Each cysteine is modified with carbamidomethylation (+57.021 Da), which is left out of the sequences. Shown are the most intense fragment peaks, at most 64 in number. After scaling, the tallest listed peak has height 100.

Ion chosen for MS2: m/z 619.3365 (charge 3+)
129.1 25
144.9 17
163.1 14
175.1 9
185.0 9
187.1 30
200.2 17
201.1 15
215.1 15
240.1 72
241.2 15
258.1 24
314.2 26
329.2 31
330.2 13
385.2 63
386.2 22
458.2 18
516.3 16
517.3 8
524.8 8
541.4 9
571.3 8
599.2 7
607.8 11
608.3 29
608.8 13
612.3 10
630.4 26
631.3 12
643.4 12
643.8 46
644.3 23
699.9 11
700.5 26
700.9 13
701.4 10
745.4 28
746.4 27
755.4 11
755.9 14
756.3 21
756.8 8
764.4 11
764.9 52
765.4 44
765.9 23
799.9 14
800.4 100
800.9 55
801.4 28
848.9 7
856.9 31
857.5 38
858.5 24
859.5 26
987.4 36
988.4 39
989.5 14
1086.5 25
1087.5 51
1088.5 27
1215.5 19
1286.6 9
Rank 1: (carb)-TLAEIAKVELDNMPLR
How sure: probable, 90%
Could also be: none
Modified residues: carbamylation on the N-terminus
Monoisotopic mass: 1854.9873 Da
Precursor error: +0.2 ppm
Explained intensity: 44%
Cleavages seen: 13 of 15
Protein match: Non-POU domain-containing octamer-binding protein (NONO, Q15233)
Residues: 120-135
Organism: Homo sapiens
Precursor neutral mass: 1854.988 Da
Residues whose order the peaks leave open: E9-L10, P14-L15
Ion assignments: 144.9 = b1 or y2²⁺, 175.1 = y1, 240.1 = b2-H2O, 258.1 = b2, 329.2 = b3, 385.2 = y3, 386.2 = y3+i, 458.2 = b4, 516.3 = y4, 517.3 = y4+i, 571.3 = b5, 608.3 = y10²⁺, 612.3 = y5-H2O, 630.4 = y5, 631.3 = y5+i, 643.8 = y11²⁺, 699.9 = y12²⁺, 745.4 = y6, 755.4 = y13-H2O²⁺, 764.4 = y13²⁺, 800.4 = y14²⁺, 856.9 = y15²⁺, 987.4 = y8, 1086.5 = y9

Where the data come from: In terms of species, the sample is from Homo sapiens. enzyme=trypsin. Fragmentation: HCD; instrument: Orbitrap Fusion Lumos. Low-resolution MS/MS; allow 0.5 m/z on fragment masses.